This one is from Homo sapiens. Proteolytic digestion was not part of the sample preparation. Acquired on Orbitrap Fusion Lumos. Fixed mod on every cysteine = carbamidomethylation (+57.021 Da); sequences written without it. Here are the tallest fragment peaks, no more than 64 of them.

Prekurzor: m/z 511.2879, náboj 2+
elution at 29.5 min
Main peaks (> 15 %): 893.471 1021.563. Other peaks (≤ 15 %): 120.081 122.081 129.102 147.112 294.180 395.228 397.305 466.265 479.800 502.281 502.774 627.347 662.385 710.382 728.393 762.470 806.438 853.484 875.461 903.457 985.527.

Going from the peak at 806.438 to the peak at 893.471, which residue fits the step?
Measured gap 87.033 versus residue mass 87.032: a match to serine (S).

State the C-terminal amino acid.
Lysine, K.

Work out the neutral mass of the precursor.
With 1.00728 as the proton mass, (m/z − 1.00728) × 2 = 1020.561 Da.

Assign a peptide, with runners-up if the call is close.
KSGSPVATFK
Probability: 0.99
Next best: nothing close

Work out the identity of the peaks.
120.081 → immonium F
129.102 → y1-H2O
147.112 → y1
294.180 → y2
395.228 → y3
466.265 → y4
502.281 → prec-H2O 2+
502.774 → prec-NH3 2+
627.347 → b7
662.385 → y6
710.382 → b8-H2O
728.393 → b8
806.438 → y8
875.461 → b9
893.471 → y9
1021.563 → prec